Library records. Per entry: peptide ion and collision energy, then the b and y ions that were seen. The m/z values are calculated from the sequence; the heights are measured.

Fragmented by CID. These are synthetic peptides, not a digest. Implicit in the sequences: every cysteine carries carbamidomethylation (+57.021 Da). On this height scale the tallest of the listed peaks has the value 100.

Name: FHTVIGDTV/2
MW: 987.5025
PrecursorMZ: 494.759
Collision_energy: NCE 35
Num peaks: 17
219.134 37 y2
243.129 1 b4^2
285.135 6 b2
328.182 1 b6^2
334.161 4 y3
385.695 1 b7^2
386.182 4 b3
391.182 19 y4
436.219 100 b8^2
504.266 21 y5
598.335 73 b5
603.335 5 y6
655.356 9 b6
704.383 3 y7
770.383 62 b7
841.441 1 y8
871.431 45 b8

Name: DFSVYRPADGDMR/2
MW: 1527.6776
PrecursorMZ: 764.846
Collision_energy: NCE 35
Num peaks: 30
263.103 1 b2
306.159 85 y2
350.135 1 b3
381.166 1 y7^2
421.186 1 y3
433.214 1 b7^2
449.203 1 b4
459.217 1 y8^2
478.208 25 y4
526.246 1 b9^2
540.748 1 y9^2
590.282 1 y10^2
593.235 1 y5
612.266 1 b5
612.270 1 b11^2
633.798 1 y11^2
664.272 1 y6
707.333 70 y12^2
761.325 1 y7
768.367 1 b6
865.420 1 b7
917.426 1 y8
936.457 7 b8
1051.484 52 b9
1080.489 1 y9
1108.506 14 b10
1179.557 1 y10
1223.533 100 b11
1266.590 1 y11
1354.573 2 b12

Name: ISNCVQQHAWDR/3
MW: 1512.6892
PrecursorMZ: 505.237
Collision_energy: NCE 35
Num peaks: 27
175.119 2 y1
201.123 8 b2
274.135 1 y4^2
290.146 1 y2
315.166 1 b3
342.664 2 y5^2
406.694 2 y6^2
470.723 10 y7^2
475.197 3 b4
476.225 3 y3
484.224 3 b8^2
520.257 13 y8^2
547.262 2 y4
574.265 1 b5
600.272 18 y9^2
657.294 100 y10^2
670.296 4 b11^2
684.321 2 y5
700.810 95 y11^2
812.380 1 y6
830.383 1 b7
940.438 1 y7
967.441 1 b8
1038.479 1 b9
1039.507 1 y8
1199.537 1 y9
1224.558 1 b10

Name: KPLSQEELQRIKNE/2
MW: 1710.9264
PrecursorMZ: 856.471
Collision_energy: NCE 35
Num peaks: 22
262.103 2 y2
339.239 4 b3
390.198 9 y3
426.271 4 b4
450.767 1 y7^2
463.253 1 b8^2
503.282 6 y4
515.288 1 y8^2
527.282 1 b9^2
554.330 4 b5
605.333 7 b10^2
643.839 1 y10^2
659.383 23 y5
661.875 18 b11^2
683.372 10 b6
687.355 15 y11^2
725.922 100 b12^2
743.897 23 y12^2
782.944 49 b13^2
787.442 14 y6
792.423 71 y13^2
812.415 14 b7

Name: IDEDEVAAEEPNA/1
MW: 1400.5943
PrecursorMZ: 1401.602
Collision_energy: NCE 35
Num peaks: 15
430.193 1 y4
473.188 1 b4
602.230 2 b5
630.273 3 y6
701.299 10 b6
701.310 10 y7
772.336 6 b7
800.378 1 y8
843.373 11 b8
929.421 1 y9
972.416 28 b9
1101.458 100 b10
1173.491 1 y11
1198.511 1 b11
1312.554 3 b12

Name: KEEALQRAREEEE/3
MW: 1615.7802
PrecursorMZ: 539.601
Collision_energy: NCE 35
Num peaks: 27
194.097 1 b3^2
229.616 1 b4^2
258.145 1 b2
277.103 1 y2
286.158 1 b5^2
346.148 1 y5^2
387.187 1 b3
406.146 1 y3
428.238 1 b7^2
458.225 1 b4
459.717 1 y7^2
463.756 1 b8^2
523.747 1 y8^2
571.309 1 b5
580.289 2 y9^2
606.328 2 b10^2
615.807 12 y10^2
670.849 3 b11^2
680.329 44 y11^2
691.289 1 y5
699.367 1 b6
735.371 7 b12^2
744.850 100 y12^2
762.326 1 y6
855.468 1 b7
918.428 1 y7
926.505 1 b8

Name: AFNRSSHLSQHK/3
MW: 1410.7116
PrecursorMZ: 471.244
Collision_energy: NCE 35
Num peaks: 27
147.113 9 y1
219.113 8 b2
245.132 5 b4^2
250.135 6 y4^2
284.172 6 y2
288.648 3 b5^2
306.677 5 y5^2
332.164 1 b6^2
375.206 10 y6^2
400.694 81 b7^2
412.230 8 y3
418.722 11 y7^2
457.236 80 b8^2
462.238 100 y8^2
499.262 60 y4
540.289 7 y9^2
564.781 19 b10^2
576.289 28 b5
597.310 35 y10^2
612.346 64 y5
633.310 53 b11^2
663.321 17 b6
670.845 3 y11^2
749.405 3 y6
800.380 16 b7
913.464 7 b8
1128.554 8 b10

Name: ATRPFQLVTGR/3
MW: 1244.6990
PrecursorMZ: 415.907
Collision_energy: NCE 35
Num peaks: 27
167.098 1 y3^2
173.092 3 b2
175.119 2 y1
216.632 12 y4^2
232.140 12 y2
273.174 13 y5^2
287.161 2 b5^2
329.193 6 b3
333.188 81 y3
337.203 11 y6^2
351.190 98 b6^2
407.732 100 b7^2
410.737 1 y7^2
426.246 1 b4
432.257 76 y4
457.266 93 b8^2
507.790 22 b9^2
536.301 1 b10^2
537.314 16 y9^2
545.341 62 y5
573.314 4 b5
587.838 3 y10^2
673.399 1 y6
701.373 14 b6
814.457 8 b7
913.525 1 b8
917.520 1 y8